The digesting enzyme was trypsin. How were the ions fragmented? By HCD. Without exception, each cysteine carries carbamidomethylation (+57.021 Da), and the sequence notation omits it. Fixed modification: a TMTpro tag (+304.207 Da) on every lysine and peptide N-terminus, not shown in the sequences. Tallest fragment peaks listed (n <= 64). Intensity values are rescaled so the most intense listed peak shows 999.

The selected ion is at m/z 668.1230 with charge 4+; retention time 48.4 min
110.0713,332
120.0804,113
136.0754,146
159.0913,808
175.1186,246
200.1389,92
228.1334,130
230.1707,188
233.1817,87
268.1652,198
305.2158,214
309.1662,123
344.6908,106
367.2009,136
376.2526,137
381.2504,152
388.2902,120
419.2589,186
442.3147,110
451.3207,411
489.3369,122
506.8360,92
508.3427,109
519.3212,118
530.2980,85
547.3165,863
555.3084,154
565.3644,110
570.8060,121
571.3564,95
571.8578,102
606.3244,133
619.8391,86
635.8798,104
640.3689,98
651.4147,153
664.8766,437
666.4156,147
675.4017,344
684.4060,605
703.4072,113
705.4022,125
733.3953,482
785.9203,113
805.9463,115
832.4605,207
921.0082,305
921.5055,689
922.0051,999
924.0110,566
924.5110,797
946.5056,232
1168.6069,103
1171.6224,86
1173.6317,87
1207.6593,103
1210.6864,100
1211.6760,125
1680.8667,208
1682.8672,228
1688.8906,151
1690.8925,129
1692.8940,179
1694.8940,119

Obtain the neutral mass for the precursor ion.
Neutral mass = 4 × (m/z − 1.00728) = 2668.463 Da.

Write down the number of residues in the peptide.
Residue count: 14.

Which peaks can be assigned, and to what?
Imm-W 159.0913, whole tag 305.2158, b1 419.2589, y2++ 442.3147, y1 451.3207, y3++ 506.8360, a2 519.3212, b2 547.3165, y4++ 571.3564, y4++ isotope 571.8578, y5++ 635.8798, y6-H2O++ 675.4017, y6++ 684.4060, a3 705.4022, b3 733.3953, y8++ 805.9463, b4 832.4605, b5 946.5056, b7 1173.6317

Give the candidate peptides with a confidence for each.
NQWVNLNEPEEEKK
Certainty: confident, 99%
Alternative assignments: none in contention

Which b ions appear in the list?
b1, b2, b3, b4, b5 and b7.

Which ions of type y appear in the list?
y1, y2, y3, y4, y5, y6 and y8.

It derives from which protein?
Protein transport protein Sec16A (SEC16A, O15027), residues 2138 to 2151.

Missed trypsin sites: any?
Cleavage did not occur after K13; the total is 1.